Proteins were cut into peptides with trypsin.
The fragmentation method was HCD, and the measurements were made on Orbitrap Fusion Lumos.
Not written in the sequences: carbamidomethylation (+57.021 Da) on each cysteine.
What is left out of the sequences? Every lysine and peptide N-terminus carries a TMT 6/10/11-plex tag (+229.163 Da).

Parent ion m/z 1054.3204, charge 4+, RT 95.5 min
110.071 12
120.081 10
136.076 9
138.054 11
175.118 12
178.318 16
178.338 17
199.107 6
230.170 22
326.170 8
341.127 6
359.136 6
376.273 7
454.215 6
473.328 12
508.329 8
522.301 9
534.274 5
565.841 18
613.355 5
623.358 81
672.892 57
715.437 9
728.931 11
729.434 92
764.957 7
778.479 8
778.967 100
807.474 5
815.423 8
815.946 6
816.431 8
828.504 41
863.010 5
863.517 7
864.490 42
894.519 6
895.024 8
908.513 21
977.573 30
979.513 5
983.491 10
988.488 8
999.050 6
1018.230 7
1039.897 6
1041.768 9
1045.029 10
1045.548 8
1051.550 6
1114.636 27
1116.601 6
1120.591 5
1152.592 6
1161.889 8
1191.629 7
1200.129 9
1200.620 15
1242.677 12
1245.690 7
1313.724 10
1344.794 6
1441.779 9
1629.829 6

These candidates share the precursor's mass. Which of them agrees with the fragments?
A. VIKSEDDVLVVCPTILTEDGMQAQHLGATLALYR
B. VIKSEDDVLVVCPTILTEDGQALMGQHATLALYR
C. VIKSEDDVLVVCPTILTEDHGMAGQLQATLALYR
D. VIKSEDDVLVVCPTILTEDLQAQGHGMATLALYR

Pick A, VIKSEDDVLVVCPTILTEDGMQAQHLGATLALYR. Looking at matched b and y ions, we get 22 for A, 16 for B, 16 for C and 16 for D.

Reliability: 0.99
Assignments: immonium H 110.07; immonium Y 136.08; y1 175.12; internal PT 199.11; intact tag 230.17; internal CPT-H2O 341.13; internal CPT 359.14; b5++ 508.33; y4 522.30; b6++ 565.84; b7++ 623.36; b8++ 672.89; b9++ 729.43; b10++ 778.97; y7 807.47; y15++ 815.42; b11++ 828.50; y8 864.49; b12++ 908.51; y9 977.57; b14-NH3++ 999.05; y10 1114.64; y22-NH3++ 1191.63; y22++ 1200.13; y11 1242.68; b7 1245.69; y12 1313.72; b8 1344.79; y13 1441.78; y15 1629.83